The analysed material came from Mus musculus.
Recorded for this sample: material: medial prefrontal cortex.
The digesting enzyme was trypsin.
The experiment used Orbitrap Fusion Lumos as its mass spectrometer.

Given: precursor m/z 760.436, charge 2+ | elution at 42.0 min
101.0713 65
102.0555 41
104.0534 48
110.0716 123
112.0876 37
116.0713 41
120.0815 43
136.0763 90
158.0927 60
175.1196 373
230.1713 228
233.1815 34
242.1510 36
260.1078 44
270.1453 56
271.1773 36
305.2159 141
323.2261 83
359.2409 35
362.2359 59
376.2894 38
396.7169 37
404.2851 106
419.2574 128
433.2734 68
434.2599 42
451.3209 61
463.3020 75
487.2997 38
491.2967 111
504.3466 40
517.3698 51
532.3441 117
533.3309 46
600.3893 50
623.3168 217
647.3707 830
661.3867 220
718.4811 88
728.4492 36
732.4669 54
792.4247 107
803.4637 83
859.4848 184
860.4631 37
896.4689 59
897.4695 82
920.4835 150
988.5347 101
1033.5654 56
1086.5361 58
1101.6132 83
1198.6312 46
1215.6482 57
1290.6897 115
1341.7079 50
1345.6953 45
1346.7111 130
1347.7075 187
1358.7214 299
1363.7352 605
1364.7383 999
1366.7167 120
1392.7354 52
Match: [TMTpro]-NIEMQLQAIR
Certainty: very strong
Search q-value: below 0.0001 | Protein's organism: Mus musculus | Precursor neutral mass: 1518.857 Da | Residues the ladder does not order: A8-I9
Assigned peaks: {"175.1196": "y1", "661.3867": "b3", "859.4848": "y7", "920.4835": "b5", "305.2159": "tag ion", "419.2574": "b1", "532.3441": "b2", "792.4247": "b4", "988.5347": "y8", "1101.6132": "y9", "101.0713": "Q immonium", "158.0927": "y1-NH3", "1215.6482": "b8-NH3", "1033.5654": "b6", "600.3893": "y5", "104.0534": "M immonium", "102.0555": "E immonium", "504.3466": "a2", "487.2997": "y4", "112.0876": "R-NH3 immonium", "271.1773": "y2-NH3", "728.4492": "y6", "359.2409": "y3"}